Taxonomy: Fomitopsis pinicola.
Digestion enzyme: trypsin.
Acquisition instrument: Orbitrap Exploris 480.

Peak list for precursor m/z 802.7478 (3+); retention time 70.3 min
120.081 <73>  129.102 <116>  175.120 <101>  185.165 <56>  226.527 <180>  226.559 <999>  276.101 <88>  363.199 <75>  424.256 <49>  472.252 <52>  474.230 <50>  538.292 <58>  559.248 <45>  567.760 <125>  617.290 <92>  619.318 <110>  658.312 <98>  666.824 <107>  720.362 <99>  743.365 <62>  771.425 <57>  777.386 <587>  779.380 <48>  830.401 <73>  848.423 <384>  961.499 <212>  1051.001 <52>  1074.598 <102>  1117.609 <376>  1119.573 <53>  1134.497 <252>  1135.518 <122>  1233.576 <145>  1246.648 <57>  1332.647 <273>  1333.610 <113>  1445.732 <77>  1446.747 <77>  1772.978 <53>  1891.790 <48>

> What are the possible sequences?
KTLNDNGFEDVVIIAGTGAQSTR
Assignment confidence: 0.99

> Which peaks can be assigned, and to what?
777.386 y8; 848.423 y9; 1332.647 b12; 1134.497 b10; 961.499 y10; 1233.576 b11; 567.760 b10++; 619.318 y6; 666.824 b12++; 1074.598 y11; 175.120 y1; 720.362 y7; 658.312 b12-NH3++; 617.290 b11++; 1445.732 b13; 1446.747 b13 isotope; 363.199 y3; 120.081 Imm-F; 830.401 y9-H2O; 743.365 b7; 472.252 y10-H2O++; 474.230 y4-NH3; 559.248 b10-NH3++

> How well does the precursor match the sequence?
The theoretical m/z is 802.7468, which gives an error of +1.2 ppm.

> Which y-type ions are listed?
y1, y3, y6, y7, y8, y9, y10 and y11.

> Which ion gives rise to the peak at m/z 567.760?
The signal at m/z 567.760 is annotated b10++: the first 10 residues (KTLNDNGFED), charge 2+.

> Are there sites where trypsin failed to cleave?
1, located after K1.